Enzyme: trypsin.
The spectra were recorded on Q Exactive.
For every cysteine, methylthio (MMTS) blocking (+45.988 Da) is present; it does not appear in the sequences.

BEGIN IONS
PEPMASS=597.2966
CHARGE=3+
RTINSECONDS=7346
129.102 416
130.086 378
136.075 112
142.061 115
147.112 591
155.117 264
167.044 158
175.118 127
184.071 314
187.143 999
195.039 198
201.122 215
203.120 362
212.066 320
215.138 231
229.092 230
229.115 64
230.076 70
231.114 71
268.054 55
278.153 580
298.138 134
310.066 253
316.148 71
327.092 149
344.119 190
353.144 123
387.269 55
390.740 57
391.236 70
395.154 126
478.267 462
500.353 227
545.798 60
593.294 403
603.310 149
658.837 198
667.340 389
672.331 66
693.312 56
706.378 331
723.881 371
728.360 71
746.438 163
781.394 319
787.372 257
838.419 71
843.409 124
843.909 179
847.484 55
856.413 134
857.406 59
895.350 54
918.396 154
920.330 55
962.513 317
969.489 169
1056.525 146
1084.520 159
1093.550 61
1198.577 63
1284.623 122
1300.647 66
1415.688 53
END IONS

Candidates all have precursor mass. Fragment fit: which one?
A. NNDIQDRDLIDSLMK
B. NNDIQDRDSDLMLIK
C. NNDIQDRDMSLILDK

Option A. b and y ions with a match: 14 for A, 10 for B and 9 for C.

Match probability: 0.99
Peak identities: 129.102: y_1-H2O | 130.086: y_1-NH3 | 147.112: y_1 | 201.122: internal SL | 212.066: b_2-NH3 | 229.092: b_2 | 230.076: internal ND | 278.153: y_2 | 298.138: internal IDS-H2O | 316.148: internal IDS | 327.092: b_3-NH3 | 344.119: b_3 | 391.236: y_3 | 478.267: y_4 | 545.798: y_9^2 | 593.294: y_5 | 603.310: y_10^2 | 667.340: y_11^2 | 706.378: y_6 | 723.881: y_12^2 | 781.394: y_13^2 | 838.419: y_14^2